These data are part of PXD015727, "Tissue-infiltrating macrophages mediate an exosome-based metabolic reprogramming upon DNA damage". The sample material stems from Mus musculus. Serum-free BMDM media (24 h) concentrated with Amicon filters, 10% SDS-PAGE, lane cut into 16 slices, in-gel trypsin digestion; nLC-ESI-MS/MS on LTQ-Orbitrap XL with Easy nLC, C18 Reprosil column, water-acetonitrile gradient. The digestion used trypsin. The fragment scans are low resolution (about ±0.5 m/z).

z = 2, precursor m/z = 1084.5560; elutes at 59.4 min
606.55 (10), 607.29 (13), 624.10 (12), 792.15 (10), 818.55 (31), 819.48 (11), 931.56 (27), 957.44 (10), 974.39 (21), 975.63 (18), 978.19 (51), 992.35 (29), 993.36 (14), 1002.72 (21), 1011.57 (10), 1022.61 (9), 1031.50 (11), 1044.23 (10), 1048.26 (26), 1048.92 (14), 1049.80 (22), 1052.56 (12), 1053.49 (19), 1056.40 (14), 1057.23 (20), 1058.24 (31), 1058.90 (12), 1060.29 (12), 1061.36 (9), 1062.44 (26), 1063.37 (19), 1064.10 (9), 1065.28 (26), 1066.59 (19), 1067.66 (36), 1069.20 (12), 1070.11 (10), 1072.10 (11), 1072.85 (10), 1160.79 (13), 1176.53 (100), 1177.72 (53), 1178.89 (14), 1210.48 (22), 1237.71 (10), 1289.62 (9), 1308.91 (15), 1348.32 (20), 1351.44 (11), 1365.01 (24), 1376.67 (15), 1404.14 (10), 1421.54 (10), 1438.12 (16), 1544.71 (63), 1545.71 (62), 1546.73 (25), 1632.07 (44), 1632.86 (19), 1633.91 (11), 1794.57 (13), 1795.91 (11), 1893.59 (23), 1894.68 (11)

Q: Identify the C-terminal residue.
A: Lysine, written K.

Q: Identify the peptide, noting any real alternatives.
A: NVC(cam)YSPASISSALAM(ox)VLLGAK, 99%

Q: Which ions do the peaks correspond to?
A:
607.29 → b5-NH3
624.10 → b5
792.15 → b7
818.55 → y8
819.48 → y8 iso1
931.56 → y9
974.39 → b9-H2O
978.19 → y19++
992.35 → b9
993.36 → b9 iso1
1002.72 → y10
1062.44 → b10-NH3
1063.37 → b10-NH3 iso1
1176.53 → y12
1177.72 → y12 iso1
1289.62 → y13
1376.67 → y14
1421.54 → b14
1544.71 → y16
1545.71 → y16 iso1
1632.07 → y17

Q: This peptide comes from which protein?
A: Leukocyte elastase inhibitor (Serpinb9, O08797), residues 27 to 47.

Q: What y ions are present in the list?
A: y8, y9, y10, y12, y13, y14, y16, y17 and y19.